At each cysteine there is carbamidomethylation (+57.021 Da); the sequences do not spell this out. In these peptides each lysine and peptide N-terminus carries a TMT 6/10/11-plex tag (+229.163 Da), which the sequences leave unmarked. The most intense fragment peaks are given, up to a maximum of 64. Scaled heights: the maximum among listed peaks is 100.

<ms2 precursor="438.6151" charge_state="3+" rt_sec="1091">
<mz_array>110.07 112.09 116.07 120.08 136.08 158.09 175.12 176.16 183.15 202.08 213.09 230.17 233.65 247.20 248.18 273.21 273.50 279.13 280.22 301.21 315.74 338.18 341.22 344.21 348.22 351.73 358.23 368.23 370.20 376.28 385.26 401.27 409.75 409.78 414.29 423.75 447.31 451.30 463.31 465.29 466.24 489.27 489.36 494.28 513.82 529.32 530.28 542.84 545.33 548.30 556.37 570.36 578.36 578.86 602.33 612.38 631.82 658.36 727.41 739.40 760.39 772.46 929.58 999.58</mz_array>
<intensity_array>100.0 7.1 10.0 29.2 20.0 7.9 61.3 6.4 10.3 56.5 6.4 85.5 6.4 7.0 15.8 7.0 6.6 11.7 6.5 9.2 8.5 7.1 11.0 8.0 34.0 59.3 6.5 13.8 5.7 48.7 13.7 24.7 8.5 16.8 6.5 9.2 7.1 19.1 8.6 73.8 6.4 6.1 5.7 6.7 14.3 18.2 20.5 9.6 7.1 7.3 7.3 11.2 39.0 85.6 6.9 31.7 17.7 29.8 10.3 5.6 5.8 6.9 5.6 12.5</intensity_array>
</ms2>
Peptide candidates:
- KDVQPIR, probability 98%
Elemental formula: C53[13C]8H106N14[15N]2O15 | Calculated monoisotopic mass: 1312.8233 Da | Precursor mass error: +0.2 ppm | Matched intensity: 34% | Cleavages seen: 6 of 6 | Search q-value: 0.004 | From protein: PorT family protein (EU348_10875, A0A411DMS7) | Position in protein: 37-43
Fragment assignments:
y1: 175.12
y3: 385.26
y5: 612.38
y6: 727.41
b2^2: 351.73
b3^2: 401.27
b4: 929.58
b4^2: 465.29
b5^2: 513.82
b6^2: 570.36
y1-NH3: 158.09
y3-NH3: 368.23
imm. R-NH3: 112.09
whole tag: 230.17

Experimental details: Sample: Chryseobacterium sp. P567. Sample conditions: strain: WX1; material: cells; time: 24 h; medium: doxycycline degradation medium. Proteolytic enzyme: trypsin. Fragmentation by HCD; spectra measured on Orbitrap Exploris 480.